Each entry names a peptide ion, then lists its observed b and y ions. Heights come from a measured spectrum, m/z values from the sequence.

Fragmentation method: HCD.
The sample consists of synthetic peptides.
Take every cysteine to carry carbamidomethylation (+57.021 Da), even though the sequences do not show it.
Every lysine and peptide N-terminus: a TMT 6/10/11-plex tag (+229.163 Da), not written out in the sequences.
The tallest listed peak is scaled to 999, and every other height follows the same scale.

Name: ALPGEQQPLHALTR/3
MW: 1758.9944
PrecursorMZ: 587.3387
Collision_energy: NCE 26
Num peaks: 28
175.119 50 y1
276.167 30 y2
299.177 140 y5(2+)
301.207 40 b1
355.719 10 y6(2+)
389.251 50 y3
404.245 430 y7(2+)
414.291 470 b2
460.288 170 y4
468.275 40 y8(2+)
532.304 60 y9(2+)
568.366 210 b4
596.825 10 y10(2+)
597.347 250 y5
650.864 80 b10(2+)
673.862 60 y12(2+)
686.383 40 b11(2+)
697.408 490 b5
710.431 90 y6
730.404 10 y13(2+)
742.925 30 b12(2+)
793.449 20 b13(2+)
807.484 999 y7
825.467 280 b6
935.542 110 y8
953.525 240 b7
1063.601 10 y9
1163.662 40 b9

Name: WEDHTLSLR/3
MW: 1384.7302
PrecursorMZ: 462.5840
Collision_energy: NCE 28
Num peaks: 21
175.119 170 y1
288.203 40 y2
295.187 10 y5(2+)
363.716 220 y6(2+)
375.235 430 y3
399.193 669 b4(2+)
416.250 40 b1
421.230 160 y7(2+)
449.716 380 b5(2+)
485.751 10 y8(2+)
488.319 849 y4
506.258 30 b6(2+)
545.292 250 b2
549.775 50 b7(2+)
589.367 999 y5
606.317 40 b8(2+)
660.319 929 b3
726.426 30 y6
797.378 70 b4
841.453 10 y7
970.495 10 y8

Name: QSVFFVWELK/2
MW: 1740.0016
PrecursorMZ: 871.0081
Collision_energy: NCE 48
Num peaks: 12
358.229 819 b1
376.276 380 y1
445.261 999 b2
489.360 250 y2
544.329 659 b3
618.402 100 y3
691.398 609 b4
692.397 120 y9(2+)
804.482 70 y4
838.466 290 b5
903.550 20 y5
937.534 80 b6

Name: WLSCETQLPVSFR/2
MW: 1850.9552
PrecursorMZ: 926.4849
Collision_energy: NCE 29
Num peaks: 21
175.119 370 y1
322.187 70 y2
409.219 160 y3
416.250 999 b1
508.288 20 y4
529.334 649 b2
605.341 649 y5
616.366 220 b3
718.425 160 y6
776.396 100 b4
846.483 80 y7
905.439 330 b5
947.531 270 y8
1006.487 100 b6
1076.573 60 y9
1134.545 200 b7
1236.604 80 y10
1247.629 330 b8
1323.636 210 y11
1436.720 160 y12
1443.750 20 b10